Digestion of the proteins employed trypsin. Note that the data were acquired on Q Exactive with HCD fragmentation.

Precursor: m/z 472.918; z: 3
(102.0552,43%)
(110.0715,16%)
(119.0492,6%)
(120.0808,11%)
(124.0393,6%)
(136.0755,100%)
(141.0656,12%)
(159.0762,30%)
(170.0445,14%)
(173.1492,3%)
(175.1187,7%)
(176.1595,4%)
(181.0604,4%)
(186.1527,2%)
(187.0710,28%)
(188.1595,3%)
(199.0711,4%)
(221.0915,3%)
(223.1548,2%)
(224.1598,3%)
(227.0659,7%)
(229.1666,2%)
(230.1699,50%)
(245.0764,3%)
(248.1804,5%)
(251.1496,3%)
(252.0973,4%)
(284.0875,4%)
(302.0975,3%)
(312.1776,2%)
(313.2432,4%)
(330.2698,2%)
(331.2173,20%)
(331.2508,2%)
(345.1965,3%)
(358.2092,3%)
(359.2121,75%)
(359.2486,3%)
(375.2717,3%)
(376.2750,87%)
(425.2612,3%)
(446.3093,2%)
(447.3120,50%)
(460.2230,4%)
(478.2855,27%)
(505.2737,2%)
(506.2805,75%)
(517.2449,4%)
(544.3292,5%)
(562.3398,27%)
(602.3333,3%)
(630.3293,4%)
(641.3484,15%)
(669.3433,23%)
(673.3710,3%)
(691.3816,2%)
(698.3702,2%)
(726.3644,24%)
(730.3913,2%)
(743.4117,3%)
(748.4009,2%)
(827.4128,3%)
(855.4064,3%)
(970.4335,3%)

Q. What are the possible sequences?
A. [TMT6plex]-EFYGEDAK[TMT6plex] - 0.99

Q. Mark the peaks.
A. 136.0755 -> imm. Y, 376.2750 -> y1, 359.2121 -> b1, 506.2805 -> b2, 447.3120 -> y2, 230.1699 -> tag ion, 102.0552 -> imm. E, 159.0762 -> internal GE-CO, 187.0710 -> internal GE, 478.2855 -> a2, 562.3398 -> y3, 726.3644 -> b4, 669.3433 -> b3, 331.2173 -> a1, 641.3484 -> a3, 120.0808 -> imm. F, 227.0659 -> internal ED-H2O, 544.3292 -> y3-H2O, 284.0875 -> internal GED-H2O, 827.4128 -> a5, 970.4335 -> b6, 302.0975 -> internal GED, 855.4064 -> b5, 673.3710 -> y4-H2O, 224.1598 -> y2++, 221.0915 -> internal YG, 359.2486 -> y1-NH3, 245.0764 -> internal ED, 748.4009 -> y5, 691.3816 -> y4, 730.3913 -> y5-H2O, 698.3702 -> a4

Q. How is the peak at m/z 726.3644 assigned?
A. m/z 726.3644 is b4: the first 4 residues (EFYG), charge 1+.